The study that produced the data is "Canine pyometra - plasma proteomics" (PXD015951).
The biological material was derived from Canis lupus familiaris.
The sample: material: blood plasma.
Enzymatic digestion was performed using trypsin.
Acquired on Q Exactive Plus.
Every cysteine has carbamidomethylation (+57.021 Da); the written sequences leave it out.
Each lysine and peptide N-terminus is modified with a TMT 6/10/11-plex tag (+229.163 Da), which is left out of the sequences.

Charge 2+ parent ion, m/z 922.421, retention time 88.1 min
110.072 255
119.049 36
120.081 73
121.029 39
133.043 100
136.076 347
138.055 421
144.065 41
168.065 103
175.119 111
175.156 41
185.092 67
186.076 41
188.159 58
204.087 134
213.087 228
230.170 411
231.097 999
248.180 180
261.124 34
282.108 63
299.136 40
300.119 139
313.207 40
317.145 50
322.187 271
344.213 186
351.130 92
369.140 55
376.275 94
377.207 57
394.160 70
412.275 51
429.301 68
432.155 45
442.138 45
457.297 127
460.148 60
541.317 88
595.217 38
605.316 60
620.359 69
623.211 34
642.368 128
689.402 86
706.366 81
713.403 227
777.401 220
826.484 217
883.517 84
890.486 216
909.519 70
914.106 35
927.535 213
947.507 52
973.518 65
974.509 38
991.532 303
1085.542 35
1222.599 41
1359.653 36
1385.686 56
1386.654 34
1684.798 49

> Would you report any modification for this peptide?
Yes (oxidation on M1).

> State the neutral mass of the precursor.
Result 1842.827 Da; calc: (m/z − 1.00728) × 2.

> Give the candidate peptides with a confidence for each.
{"M[Oxidation]VETALTPDSCYPD": "99%"}

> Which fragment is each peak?
imm C(cam) 133.043, imm Y 136.076, y(2)-H2O 213.087, whole tag 230.170, y(2) 231.097, int(PDS-H2O) 282.108, int(PDS) 300.119, b(1) 377.207, y(3) 394.160, b(2)-CH4SO 412.275, int(PDSC) 460.148, b(3)-CH4SO 541.317, b(3) 605.316, y(5)-H2O 623.211, b(4)-CH4SO 642.368, b(4) 706.366, b(5)-CH4SO 713.403, b(5) 777.401, b(6)-CH4SO 826.484, b(6) 890.486, b(7)-CH4SO 927.535, b(7)-H2O 973.518, b(7) 991.532

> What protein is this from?
Joining chain of multimeric IgA and IgM (JCHAIN, A0A8C0Q3V1), residues 146 to 159.